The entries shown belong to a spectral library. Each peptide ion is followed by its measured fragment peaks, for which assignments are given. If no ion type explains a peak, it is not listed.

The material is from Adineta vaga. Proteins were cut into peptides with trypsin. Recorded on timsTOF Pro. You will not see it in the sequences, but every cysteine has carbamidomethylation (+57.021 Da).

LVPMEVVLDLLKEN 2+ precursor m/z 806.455
358.144   18 "internal PME"
390.201   19 "y3"
455.288   3 "internal LDLL"
457.214   23 "internal VPME"
503.282   9 "y4"
556.283   19 "internal PMEVV"
570.296   6 "b5"
586.331   3 "y10^2"
616.366   11 "y5"
641.369   5 "a6"
651.855   3 "y11^2"
669.367   19 "b6"
691.871   18 "y12-NH3^2"
700.380   100 "y12^2"
731.394   20 "y6"
768.426   6 "b7"
844.478   27 "y7"
926.520   4 "y8-NH3"
943.547   23 "y8"
1042.619   5 "y9"
1171.660   14 "y10"
1399.737   4 "y12"
1400.752   6 "y12 13C"
How sure: confident

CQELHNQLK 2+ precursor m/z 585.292
289.096   48 "b2"
380.196   25 "internal ELH"
418.140   61 "b3"
455.698   16 "b7^2"
493.252   36 "internal LHNQ"
496.764   15 "y8-NH3^2"
502.298   97 "y4"
576.284   26 "prec-H2O^2"
576.781   74 "prec-NH3^2"
639.358   100 "y5"
640.290   17 "a5"
668.283   31 "b5"
752.440   63 "y6"
782.328   46 "b6"
863.476   21 "y7-H2O"
864.468   14 "y7-NH3"
881.483   88 "y7"
893.351   27 "b7-NH3"
910.389   39 "b7"
992.519   14 "y8-NH3"
1023.467   26 "b8"
How sure: confident

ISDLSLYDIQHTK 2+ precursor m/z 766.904
248.160   12 "y2"
298.143   21 "b3-H2O"
316.152   48 "b3"
367.212   8 "y3-H2O"
385.220   21 "y3"
401.242   14 "a4"
403.183   10 "internal SDLS"
411.225   10 "b4-H2O"
429.234   9 "b4"
479.215   9 "internal SLYD"
495.267   7 "y4-H2O"
496.253   7 "y4-NH3"
498.257   36 "b5-H2O"
513.278   23 "y4"
516.266   19 "b5"
552.788   8 "y9^2"
609.327   9 "y10^2"
609.832   12 "y10^2 13C"
611.342   15 "b6-H2O"
626.363   33 "y5"
629.348   10 "b6"
666.849   10 "y11^2"
710.358   21 "y12^2"
741.391   56 "y6"
757.896   8 "prec-H2O^2"
904.452   100 "y7"
907.441   9 "b8"
999.520   8 "y8-H2O"
1017.535   42 "y8"
1104.567   75 "y9"
1217.654   9 "y10"
1419.709   9 "y12"
How sure: confident

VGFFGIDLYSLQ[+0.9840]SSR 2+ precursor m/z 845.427
304.166   34 "b3"
349.188   12 "y3"
423.239   27 "a4"
433.205   10 "internal FGID"
451.239   13 "b4"
478.224   40 "y4"
508.254   15 "b5"
591.308   34 "y5"
621.337   52 "b6"
678.343   67 "y6"
693.848   32 "y12^2"
736.367   40 "b7"
841.404   90 "y7"
954.487   43 "y8"
994.492   13 "b9-H2O"
1069.517   100 "y9"
1182.598   23 "y10"
1183.606   24 "y10 13C"
1239.622   54 "y11"
1386.684   26 "y12"
How sure: probable